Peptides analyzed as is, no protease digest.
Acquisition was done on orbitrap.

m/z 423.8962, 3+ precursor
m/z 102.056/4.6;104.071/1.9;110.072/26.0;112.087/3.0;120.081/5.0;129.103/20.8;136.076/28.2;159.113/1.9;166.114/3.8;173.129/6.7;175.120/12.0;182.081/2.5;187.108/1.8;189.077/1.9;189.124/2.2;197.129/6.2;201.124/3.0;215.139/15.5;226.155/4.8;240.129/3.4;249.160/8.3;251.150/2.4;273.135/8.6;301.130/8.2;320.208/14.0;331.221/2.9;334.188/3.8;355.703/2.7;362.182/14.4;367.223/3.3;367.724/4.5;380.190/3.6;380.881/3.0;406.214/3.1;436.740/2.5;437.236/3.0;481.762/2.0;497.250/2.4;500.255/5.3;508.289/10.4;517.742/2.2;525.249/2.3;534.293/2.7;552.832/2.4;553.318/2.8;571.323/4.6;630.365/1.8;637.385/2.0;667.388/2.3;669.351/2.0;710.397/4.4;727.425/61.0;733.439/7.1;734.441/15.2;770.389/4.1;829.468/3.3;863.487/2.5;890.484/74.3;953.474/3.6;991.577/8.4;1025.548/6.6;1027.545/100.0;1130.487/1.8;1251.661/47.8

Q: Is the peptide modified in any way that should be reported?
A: The answer is no.

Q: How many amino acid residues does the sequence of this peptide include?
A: It has 10 residues.

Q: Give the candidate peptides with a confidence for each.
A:
* ELHYPLGERR (prob. 0.99)

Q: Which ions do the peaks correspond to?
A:
a1 102.056
Imm-H 110.072
Imm-R-NH3 112.087
Imm-Y 136.076
y2^2 166.114
y1 175.120
a2 215.139
internal-LH 251.150
internal-HY-CO 273.135
internal-HY 301.130
y2 331.221
y6-NH3^2 355.703
b3-H2O 362.182
b3 380.190
y9^3 380.881
y7-H2O^2 436.740
y7-NH3^2 437.236
y4-NH3 500.255
b4-H2O 525.249
y5 630.365
y6-NH3 710.397
y6 727.425
y7 890.484
y8 1027.545